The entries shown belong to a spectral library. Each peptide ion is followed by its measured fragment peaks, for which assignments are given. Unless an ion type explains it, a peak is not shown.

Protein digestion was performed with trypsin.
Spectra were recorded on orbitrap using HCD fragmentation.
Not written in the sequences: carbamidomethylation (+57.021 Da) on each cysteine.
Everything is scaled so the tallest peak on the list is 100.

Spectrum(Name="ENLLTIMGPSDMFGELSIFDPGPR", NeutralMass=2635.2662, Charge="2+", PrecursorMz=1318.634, peak_list=[(244.093, 11, "b(2)"), (339.165, 4, "b(3)-H2O"), (357.175, 21, "b(3)"), (426.246, 100, "y(4)"), (470.262, 5, "b(4)"), (541.279, 4, "y(5)"), (553.297, 23, "b(5)-H2O"), (554.284, 6, "b(5)-NH3"), (571.308, 9, "b(5)"), (666.386, 13, "b(6)-H2O"), (667.377, 7, "b(6)-NH3"), (688.334, 8, "y(6)"), (783.410, 4, "y(7)-H2O"), (801.419, 6, "y(7)"), (888.456, 6, "y(8)"), (1001.539, 5, "y(9)"), (1187.594, 9, "y(11)"), (1334.682, 4, "y(12)"), (1465.717, 5, "y(13)"), (1764.832, 21, "y(16)"), (1821.855, 40, "y(17)"), (1952.899, 16, "y(18)"), (2167.015, 5, "y(20)")])
Match confidence: 99%

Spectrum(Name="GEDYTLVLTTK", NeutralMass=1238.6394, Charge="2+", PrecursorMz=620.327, peak_list=[(129.102, 58, "y(1)-H2O"), (130.086, 17, "y(1)-NH3"), (136.076, 64, "Imm-Y"), (147.113, 19, "y(1)"), (159.076, 84, "a(2)"), (187.071, 72, "b(2)"), (272.176, 29, "y(5)-H2O^2+"), (302.100, 48, "b(3)"), (349.208, 51, "y(3)"), (462.292, 62, "y(4)"), (561.359, 49, "y(5)"), (674.446, 62, "y(6)"), (775.490, 100, "y(7)"), (938.554, 33, "y(8)"), (1053.583, 55, "y(9)")])
Match confidence: 99%